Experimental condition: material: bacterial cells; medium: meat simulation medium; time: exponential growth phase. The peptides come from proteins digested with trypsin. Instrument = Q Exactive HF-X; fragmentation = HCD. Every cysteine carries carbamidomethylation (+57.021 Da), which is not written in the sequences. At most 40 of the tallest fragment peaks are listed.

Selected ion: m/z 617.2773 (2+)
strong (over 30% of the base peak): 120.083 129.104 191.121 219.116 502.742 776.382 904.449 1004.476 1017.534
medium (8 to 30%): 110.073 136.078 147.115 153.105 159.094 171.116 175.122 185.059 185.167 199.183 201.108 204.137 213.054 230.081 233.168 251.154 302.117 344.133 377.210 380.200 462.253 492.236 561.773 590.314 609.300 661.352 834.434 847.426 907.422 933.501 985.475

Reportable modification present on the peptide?
None to report.

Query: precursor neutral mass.
The expression (m/z − 1.00728) × 2 evaluates to 1232.540 Da.

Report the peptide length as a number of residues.
The peptide is 10 residues long.

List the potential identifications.
DNPMDAQWTR
Conf.: 0.99

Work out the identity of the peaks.
imm W 159.094, y1 175.122, b2-NH3 213.054, b2 230.081, internal PMD 344.133, y3 462.253, y8(2+) 502.742, y4 590.314, y5 661.352, y6 776.382, y7 907.422, y8 1004.476

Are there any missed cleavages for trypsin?
No.

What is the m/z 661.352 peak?
It is y5 at m/z 661.352: the last 5 residues (AQWTR), charge 1+.